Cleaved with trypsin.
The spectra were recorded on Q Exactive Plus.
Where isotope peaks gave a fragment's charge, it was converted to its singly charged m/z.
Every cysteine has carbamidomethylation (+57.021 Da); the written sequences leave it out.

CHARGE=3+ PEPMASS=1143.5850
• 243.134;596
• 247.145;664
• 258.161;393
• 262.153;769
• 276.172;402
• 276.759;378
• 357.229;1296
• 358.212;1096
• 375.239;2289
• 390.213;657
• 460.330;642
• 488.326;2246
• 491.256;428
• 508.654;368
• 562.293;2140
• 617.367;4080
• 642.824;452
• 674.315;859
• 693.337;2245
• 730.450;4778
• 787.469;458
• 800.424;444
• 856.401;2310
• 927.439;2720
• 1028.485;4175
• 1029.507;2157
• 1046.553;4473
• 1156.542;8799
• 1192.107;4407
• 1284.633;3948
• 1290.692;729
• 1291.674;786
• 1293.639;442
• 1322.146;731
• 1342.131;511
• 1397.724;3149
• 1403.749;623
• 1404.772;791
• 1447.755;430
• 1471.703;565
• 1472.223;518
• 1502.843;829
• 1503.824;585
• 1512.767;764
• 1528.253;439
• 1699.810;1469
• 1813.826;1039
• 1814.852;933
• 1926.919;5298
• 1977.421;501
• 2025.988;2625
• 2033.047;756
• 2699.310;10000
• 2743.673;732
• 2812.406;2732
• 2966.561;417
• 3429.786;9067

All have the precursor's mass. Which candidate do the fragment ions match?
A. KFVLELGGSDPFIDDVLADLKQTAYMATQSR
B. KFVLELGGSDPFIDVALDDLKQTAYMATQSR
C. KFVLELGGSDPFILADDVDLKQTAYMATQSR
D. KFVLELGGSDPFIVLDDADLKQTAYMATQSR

Candidate D: KFVLELGGSDPFIVLDDADLKQTAYMATQSR. Count of matched b and y ions: 26 for A, 26 for B, 26 for C and 29 for D.

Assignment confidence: high
Matched peaks: 262.153 y2; 390.213 y3; 491.256 y4; 562.293 y5; 693.337 y6; 856.401 y7; 927.439 y8; 1028.485 y9; 1156.542 y10; 1284.633 y11; 642.824 y11++; 1397.724 y12; 1512.767 y13; 1813.826 y16; 1926.919 y17; 2025.988 y18; 1192.107 y21++; 2699.310 y25; 2812.406 y26; 276.172 b2; 375.239 b3; 488.326 b4; 617.367 b5; 730.450 b6; 787.469 b7; 1046.553 b10; 1290.692 b12; 1403.749 b13; 1502.843 b14; 258.161 b2-H2O; 357.229 b3-H2O; 358.212 b3-NH3; 1029.507 b10-NH3; 460.330 a4; 243.134 int(LE); 247.145 int(FV)